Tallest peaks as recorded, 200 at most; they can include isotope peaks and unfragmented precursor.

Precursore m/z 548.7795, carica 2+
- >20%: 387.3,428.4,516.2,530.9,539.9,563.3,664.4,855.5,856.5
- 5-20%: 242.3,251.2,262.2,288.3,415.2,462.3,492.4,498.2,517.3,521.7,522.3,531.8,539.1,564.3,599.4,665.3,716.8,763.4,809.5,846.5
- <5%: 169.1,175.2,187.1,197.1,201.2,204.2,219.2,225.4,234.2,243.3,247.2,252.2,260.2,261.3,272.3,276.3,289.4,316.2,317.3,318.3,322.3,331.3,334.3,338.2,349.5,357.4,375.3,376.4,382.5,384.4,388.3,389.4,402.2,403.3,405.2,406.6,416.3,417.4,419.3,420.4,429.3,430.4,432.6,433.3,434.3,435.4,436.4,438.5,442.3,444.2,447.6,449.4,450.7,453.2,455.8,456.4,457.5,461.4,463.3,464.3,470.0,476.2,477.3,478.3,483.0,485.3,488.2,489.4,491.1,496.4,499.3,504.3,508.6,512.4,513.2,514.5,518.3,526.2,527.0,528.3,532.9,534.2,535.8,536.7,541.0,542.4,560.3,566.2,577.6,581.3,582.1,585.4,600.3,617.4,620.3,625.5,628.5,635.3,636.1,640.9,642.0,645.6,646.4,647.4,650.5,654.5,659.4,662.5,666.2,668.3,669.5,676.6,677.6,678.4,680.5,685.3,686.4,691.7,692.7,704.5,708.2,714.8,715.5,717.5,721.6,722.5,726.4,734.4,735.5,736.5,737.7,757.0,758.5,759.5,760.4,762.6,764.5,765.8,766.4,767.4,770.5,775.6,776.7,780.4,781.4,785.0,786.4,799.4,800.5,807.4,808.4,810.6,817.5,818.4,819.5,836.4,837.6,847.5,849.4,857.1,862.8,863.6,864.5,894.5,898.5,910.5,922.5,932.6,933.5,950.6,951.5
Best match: EGFVTTSLDK, almost certain
PTMs: none | Chemical formula: C48H77N11O18 | Matched intensity: 34% | Bond coverage: 6 of 9 | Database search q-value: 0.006 | Measured neutral mass: 1095.544 Da
Peak identities:
y2 +DK: 262.2
y3 +L: 375.3
y4 +S: 462.3
y5 +T: 563.3
y6 +T: 664.4
y7 +V: 763.4
b3 +EGF: 334.3
b4 +V: 433.3
b3-H2O: 316.2
b4-H2O: 415.2
b5-H2O: 516.2
b6-H2O: 617.4
a4: 405.2
prec-H2O(2+): 539.9
y3 iso1: 376.4
b4-H2O iso1: 416.3
b4 iso1: 434.3
y4 iso1: 463.3
b5-H2O iso1: 517.3
y5 iso1: 564.3
y6 iso1: 665.3
y7 iso1: 764.5

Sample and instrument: The study covers Bathymodiolus thermophilus and Bathymodiolus azoricus. Sample details: material: gill tissue. Protein digestion was performed with trypsin. The fragment scans are low resolution (about ±0.5 m/z).